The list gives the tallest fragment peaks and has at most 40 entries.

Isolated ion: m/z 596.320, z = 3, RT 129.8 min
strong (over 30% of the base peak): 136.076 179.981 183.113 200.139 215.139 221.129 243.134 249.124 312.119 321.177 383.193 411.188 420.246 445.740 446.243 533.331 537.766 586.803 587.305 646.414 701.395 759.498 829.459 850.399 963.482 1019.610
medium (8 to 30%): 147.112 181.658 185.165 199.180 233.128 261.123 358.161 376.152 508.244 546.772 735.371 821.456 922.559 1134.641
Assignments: [(147.112, "y1 +K"), (321.177, "y3 +SS"), (420.246, "y4 +V"), (533.331, "y5 +L"), (646.414, "y6 +L"), (759.498, "y7 +I"), (922.559, "y8 +Y"), (1019.610, "y9 +P"), (1134.641, "y10 +D"), (312.119, "b3 +(-17.03)-QEA"), (411.188, "b4 +V"), (829.459, "y15-H2O(2+)"), (383.193, "a4"), (358.161, "internal-LED"), (376.152, "internal-DPY"), (136.076, "imm Y")]
Peptide: (-17.03)-QEAVLEDPYILLVSSK
Match confidence: high, 99%
Calculated mass: 1785.9400 Da | Backbone bonds with an ion: 11 of 15 | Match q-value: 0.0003 | Source protein: Chaperonin GroEL 2 (groEL2, P9WPE7) | Observed mass: 1785.938 Da | Order not fixed by the main ion series: Q1-A3, L5-E6

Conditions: The sample comes from Mycobacterium tuberculosis H37Rv. Cultures induced with anhydrotetracycline 36 h, labelled with azidohomoalanine 12 h; newly synthesized proteins captured on alkyne click-chemistry resin, on-column trypsin digestion; label-free LC-MS/MS on Orbitrap Eclipse. The sample was digested using trypsin. The data come from Orbitrap Eclipse.